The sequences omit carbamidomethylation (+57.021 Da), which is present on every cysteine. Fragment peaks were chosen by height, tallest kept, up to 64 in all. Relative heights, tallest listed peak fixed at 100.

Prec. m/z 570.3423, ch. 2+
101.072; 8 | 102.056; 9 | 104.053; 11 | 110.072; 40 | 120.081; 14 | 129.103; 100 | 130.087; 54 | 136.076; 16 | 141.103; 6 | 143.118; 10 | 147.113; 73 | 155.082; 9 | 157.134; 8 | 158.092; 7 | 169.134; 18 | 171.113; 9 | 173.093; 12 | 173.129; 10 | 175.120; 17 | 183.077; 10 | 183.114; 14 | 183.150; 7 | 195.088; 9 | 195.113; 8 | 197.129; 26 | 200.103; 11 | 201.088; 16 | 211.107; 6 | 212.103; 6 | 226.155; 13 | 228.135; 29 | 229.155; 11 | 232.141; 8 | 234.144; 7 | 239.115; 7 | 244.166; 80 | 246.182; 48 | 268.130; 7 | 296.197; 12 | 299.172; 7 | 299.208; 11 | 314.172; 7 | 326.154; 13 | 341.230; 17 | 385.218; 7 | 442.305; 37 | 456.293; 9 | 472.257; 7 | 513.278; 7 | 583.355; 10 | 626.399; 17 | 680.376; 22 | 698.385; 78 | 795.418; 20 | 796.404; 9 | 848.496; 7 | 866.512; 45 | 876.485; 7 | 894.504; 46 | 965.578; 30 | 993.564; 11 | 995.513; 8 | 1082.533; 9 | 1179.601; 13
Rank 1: EAIIRDPVVK
Est. probability: 99%
Modified residues: none
Monoisotopic mass: 1138.6710 Da
Precursor error: -0.8 ppm
Matched intensity: 53%
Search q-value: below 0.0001
From protein: Large ribosomal subunit protein mL50 (mrpl13, Q7S711)
Location: 324-333
Protein's organism: Neurospora crassa
Order not shown by the fragments: E1-A2, I4-R5, P7-V8
Assigned peaks:
y1 147.11
y2 246.18
y4 442.31
b2 201.09
b3 314.17
b5 583.36
b6 698.39
b8 894.50
b9 993.56
y1-H2O 129.10
y1-NH3 130.09
y2-NH3 229.16
b2-H2O 183.08
b6-H2O 680.38
b8-H2O 876.49
a1 102.06
a2 173.09
a8 866.51
a9 965.58
int(PVV) 296.20
int(IRD) 385.22

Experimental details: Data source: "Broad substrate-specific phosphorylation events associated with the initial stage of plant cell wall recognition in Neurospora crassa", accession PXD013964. The biological material was derived from Neurospora crassa. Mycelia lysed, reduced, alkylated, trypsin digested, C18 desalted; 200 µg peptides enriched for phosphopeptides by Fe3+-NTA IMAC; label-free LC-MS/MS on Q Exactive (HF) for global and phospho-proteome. Sample conditions: strain: FGSC 2489; genotype: wild type; medium: Vogel's salts, pre-grown on 2% sucrose; treatment: D-xylose; dose: 2 mM; time: 2 minute. The digesting enzyme was trypsin.